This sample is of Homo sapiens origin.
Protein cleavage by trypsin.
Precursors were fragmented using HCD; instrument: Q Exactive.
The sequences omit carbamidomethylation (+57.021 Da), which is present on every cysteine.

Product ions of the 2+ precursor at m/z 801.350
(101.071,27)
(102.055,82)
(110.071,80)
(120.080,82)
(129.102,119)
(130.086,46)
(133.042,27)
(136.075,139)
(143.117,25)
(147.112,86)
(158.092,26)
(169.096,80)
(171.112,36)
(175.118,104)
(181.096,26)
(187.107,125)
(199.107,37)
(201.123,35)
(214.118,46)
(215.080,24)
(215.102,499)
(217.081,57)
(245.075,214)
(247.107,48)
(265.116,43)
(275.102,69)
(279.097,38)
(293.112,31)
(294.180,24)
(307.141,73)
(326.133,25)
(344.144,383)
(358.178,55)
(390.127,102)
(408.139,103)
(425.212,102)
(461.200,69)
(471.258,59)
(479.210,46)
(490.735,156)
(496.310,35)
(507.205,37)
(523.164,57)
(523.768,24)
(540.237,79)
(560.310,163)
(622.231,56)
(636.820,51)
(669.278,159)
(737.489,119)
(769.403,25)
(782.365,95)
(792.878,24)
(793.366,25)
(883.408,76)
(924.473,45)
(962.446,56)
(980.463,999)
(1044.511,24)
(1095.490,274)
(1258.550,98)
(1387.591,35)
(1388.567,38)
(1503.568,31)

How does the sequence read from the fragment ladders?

A neutral mass of 1600.685 Da follows from the precursor at m/z 801.350 with charge 2+.

For the y series, read from the C-terminus and start from water plus a proton (19.018):
y1 175.118: +156.100 = R
y3 425.212: +250.094 = a gap, perhaps S + Y
y4 540.237: +115.025 = D
y5 669.278: +129.041 = E
y6 782.365: +113.087 = L/I
y7 883.408: +101.043 = T
y8 980.463: +97.055 = P
y9 1095.490: +115.027 = D
y10 1258.550: +163.060 = Y
y11 1387.591: +129.041 = E
MH+ - last y ion: 214.10 = a gap, perhaps D + V

b ladder, read from the N-terminal end, beginning with a proton (1.007):
b2 215.102: +214.095 = a gap, perhaps D + V
b3 344.144: +129.042 = E
b4 507.205: +163.061 = Y
b5 622.231: +115.026 = D

Result: [gap 214.095]EYDPTLED[gap 250.094]R, incomplete where a mass is shown. Each L may be isoleucine.

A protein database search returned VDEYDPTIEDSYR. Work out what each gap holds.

The gap of 214.095 is VD, calculated 214.095.
The gap of 250.094 is SY, calculated 250.095.
The whole peptide comes to 1600.689 Da, against 1600.685 measured.

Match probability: 0.99
Peaks accounted for: 102.055 = Imm-E, 136.075 = Imm-Y, 158.092 = y1-NH3, 171.112 = int. PT-CO, 175.118 = y1, 181.096 = int. PT-H2O, 187.107 = a2, 199.107 = int. PT, 215.102 = b2, 217.081 = int. DE-CO, 245.075 = int. DE, 265.116 = int. EY-CO, 275.102 = int. EY-H2O, 279.097 = int. YD, 293.112 = int. EY, 326.133 = b3-H2O, 344.144 = b3, 390.127 = int. DEY-H2O, 408.139 = int. DEY, 425.212 = y3, 479.210 = a4, 490.735 = y8^2, 507.205 = b4, 523.164 = int. DEYD, 540.237 = y4, 622.231 = b5, 669.278 = y5, 782.365 = y6, 883.408 = y7, 962.446 = y8-H2O, 980.463 = y8, 1095.490 = y9, 1258.550 = y10, 1387.591 = y11